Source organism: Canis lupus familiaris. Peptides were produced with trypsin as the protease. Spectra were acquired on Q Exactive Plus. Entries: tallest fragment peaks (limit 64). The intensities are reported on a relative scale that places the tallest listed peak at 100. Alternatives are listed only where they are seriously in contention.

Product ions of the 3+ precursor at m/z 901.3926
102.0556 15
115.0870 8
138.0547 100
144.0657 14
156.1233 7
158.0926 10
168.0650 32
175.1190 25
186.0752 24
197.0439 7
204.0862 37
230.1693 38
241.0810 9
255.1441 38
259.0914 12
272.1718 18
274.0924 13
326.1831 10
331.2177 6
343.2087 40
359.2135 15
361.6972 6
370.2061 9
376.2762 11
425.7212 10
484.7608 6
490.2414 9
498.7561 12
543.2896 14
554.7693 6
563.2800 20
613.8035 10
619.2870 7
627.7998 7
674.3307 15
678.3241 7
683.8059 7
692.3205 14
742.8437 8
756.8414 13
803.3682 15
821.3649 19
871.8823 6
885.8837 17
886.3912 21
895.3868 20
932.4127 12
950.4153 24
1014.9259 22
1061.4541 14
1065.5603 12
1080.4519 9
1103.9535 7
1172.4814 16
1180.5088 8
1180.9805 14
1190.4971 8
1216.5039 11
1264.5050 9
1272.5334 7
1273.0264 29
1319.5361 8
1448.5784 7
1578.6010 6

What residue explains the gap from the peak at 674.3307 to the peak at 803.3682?
They sit 129.0375 apart, and that matches glutamate (E) (residue mass 129.0426).

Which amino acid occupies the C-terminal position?
Arginine (R)

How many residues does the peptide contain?
Number of residues: 20.

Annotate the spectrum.
175.1190  y1 +R
272.1718  y2 +P
343.2087  y3 +A
543.2896  y5 +AE
674.3307  y6 +M
803.3682  y7 +E
932.4127  y8 +E
1061.4541  y9 +E
1190.4971  y10 +E
1319.5361  y11 +E
1448.5784  y12 +E
1103.9535  y18(2+)
1172.4814  y19(2+) +H
359.2135  b1 +[TMT6plex]-E
370.2061  b4(2+) +HSR
498.7561  b6(2+) +QE
563.2800  b7(2+) +E
627.7998  b8(2+) +E
692.3205  b9(2+) +E
756.8414  b10(2+) +E
821.3649  b11(2+) +E
885.8837  b12(2+) +E
950.4153  b13(2+) +E
1014.9259  b14(2+) +E
1080.4519  b15(2+) +M
158.0926  y1-NH3
255.1441  y2-NH3
326.1831  y3-NH3
361.6972  b4-NH3(2+)
425.7212  b5-NH3(2+)
490.2414  b6-NH3(2+)
554.7693  b7-NH3(2+)
619.2870  b8-NH3(2+)
683.8059  b9-NH3(2+)
331.2177  a1
895.3868  parent-H2O(3+)
241.0810  internal-EE-H2O
259.0914  internal-EE
102.0556  E immonium
230.1693  intact tag
886.3912  b12(2+) M+1

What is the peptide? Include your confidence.
[TMT6plex]-EHSRQEEEEEEEEEMAEAPR
Confidence: secure

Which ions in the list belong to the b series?
b1, b4, b6, b7, b8, b9, b10, b11, b12, b13, b14 and b15.